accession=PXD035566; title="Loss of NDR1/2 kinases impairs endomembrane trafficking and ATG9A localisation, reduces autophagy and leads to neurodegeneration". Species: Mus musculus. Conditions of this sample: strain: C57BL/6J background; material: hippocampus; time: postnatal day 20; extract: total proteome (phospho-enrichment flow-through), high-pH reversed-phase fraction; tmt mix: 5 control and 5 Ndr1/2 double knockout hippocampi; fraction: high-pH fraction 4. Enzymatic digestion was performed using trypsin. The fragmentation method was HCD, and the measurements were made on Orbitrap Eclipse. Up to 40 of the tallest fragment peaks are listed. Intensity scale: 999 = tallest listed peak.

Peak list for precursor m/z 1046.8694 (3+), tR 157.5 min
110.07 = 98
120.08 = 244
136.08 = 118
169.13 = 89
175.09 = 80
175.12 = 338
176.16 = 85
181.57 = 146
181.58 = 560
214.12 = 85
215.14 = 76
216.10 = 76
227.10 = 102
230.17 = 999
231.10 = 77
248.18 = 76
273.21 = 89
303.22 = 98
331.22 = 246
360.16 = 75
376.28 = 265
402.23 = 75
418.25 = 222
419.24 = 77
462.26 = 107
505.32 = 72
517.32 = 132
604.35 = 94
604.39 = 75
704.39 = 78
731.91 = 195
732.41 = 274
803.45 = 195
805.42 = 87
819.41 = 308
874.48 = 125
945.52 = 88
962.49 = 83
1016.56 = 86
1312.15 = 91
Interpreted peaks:
120.08	immonium F
175.12	y1
214.12	internal-AAA
230.17	tag ion
303.22	a1
331.22	b1
418.25	b2
419.24	y3
517.32	b3
604.35	b4
731.91	y12(2+)
732.41	b5
803.45	b6
805.42	y7
874.48	b7
945.52	b8
1016.56	b9
Leading candidate: [+229.1629]-TSVSQAAAAAESEEDFLRQLGVTEMLR (99%)
Monoisotopic mass: 3137.5866 Da; Precursor mass error: -0.1 ppm; Intensity explained: 55%; Backbone bonds with an ion: 13 of 26; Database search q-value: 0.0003; Protein: Tubulin polyglutamylase complex subunit 1 (Tpgs1, Q99MS8); Neutral mass: 3137.586 Da; Order taken from the database: A10-D15, F16-L20, G21-E24, M25-L26